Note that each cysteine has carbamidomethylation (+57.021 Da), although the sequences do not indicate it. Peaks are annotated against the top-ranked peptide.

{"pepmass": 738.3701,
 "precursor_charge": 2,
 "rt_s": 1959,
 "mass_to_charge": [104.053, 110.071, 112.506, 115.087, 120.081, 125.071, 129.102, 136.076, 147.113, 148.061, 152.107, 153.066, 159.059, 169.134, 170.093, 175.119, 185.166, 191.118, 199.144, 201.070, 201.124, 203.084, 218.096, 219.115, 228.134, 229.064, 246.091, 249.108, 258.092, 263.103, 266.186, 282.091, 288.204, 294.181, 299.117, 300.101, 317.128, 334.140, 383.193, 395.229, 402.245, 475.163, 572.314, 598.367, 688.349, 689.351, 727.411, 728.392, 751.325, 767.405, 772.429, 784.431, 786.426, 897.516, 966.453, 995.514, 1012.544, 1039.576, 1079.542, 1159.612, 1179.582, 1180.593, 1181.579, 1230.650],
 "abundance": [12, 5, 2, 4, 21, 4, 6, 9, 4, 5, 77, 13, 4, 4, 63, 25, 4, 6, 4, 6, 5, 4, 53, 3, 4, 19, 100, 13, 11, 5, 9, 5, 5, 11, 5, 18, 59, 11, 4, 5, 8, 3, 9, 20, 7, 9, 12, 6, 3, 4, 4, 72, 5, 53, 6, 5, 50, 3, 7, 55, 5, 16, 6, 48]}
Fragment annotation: 246.091 is b2; 784.431 is y6; 317.128 is b3; 1159.612 is y9; 897.516 is y7; 218.096 is a2; 1012.544 is y8; 1230.650 is y10; 175.119 is y1; 120.081 is Imm-F; 598.367 is y4; 229.064 is b2-NH3; 300.101 is b3-NH3; 727.411 is y5; 104.053 is Imm-M; 334.140 is int(AFD); 402.245 is y3; 995.514 is y8-NH3; 288.204 is y2; 299.117 is b3-H2O; 263.103 is int(FD); 767.405 is y6-NH3; 383.193 is int(GEK[Crotonyl]); 228.134 is int(NI); 203.084 is int(MA)
Potential peptides:
#1 NMAFDLGEK[Crotonyl]NIR | 99%
Formula: C64H102N18O20S | Theoretical neutral mass: 1474.7238 Da | Mass error: +1.2 ppm | Matched intensity: 64% | Cleavages seen: 10 of 11 | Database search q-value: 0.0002 | Source protein: 7alpha-hydroxysteroid dehydrogenase (hdhA, P0AET9) | Protein's organism: Escherichia coli | Precursor neutral mass: 1474.726 Da | Order not shown by the fragments: N1-M2

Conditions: Organism: Escherichia coli. Sample conditions: material: whole-cell protein; genotype: wild type; extract: crotonyl-lysine peptide enrichment. The enzyme used for digestion was trypsin. Acquired on Q Exactive with HCD.